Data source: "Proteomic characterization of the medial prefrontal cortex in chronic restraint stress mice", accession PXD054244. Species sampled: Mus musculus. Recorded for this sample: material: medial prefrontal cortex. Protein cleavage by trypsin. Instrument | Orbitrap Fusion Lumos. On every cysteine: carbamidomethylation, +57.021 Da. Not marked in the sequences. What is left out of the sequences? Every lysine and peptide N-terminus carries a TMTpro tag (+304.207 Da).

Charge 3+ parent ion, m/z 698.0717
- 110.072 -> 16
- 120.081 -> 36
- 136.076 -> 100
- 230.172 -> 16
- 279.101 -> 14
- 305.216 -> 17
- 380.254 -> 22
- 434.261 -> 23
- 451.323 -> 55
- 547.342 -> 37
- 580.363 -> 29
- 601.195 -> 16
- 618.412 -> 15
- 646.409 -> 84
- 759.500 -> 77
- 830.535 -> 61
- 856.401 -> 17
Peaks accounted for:
y(1)	451.323
y(2)	580.363
b(1)	434.261
b(2)	547.342
b(3)	646.409
b(4)	759.500
b(5)	830.535
a(3)	618.412
internal-YD	279.101
imm. Y	136.076
cleaved tag	305.216
Interpretation: ELVLALYDYQEK
How sure: 99%
Chemical formula: C85[13C]14H156N16[15N]4O28 | Calculated mass: 2091.1749 Da | Explained intensity: 81% | Bond coverage: 7 of 11 | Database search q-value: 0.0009 | Protein: Spectrin alpha chain, non-erythrocytic 1 (Sptan1, P16546) | Position in protein: 970-981 | Observed mass: 2091.193 Da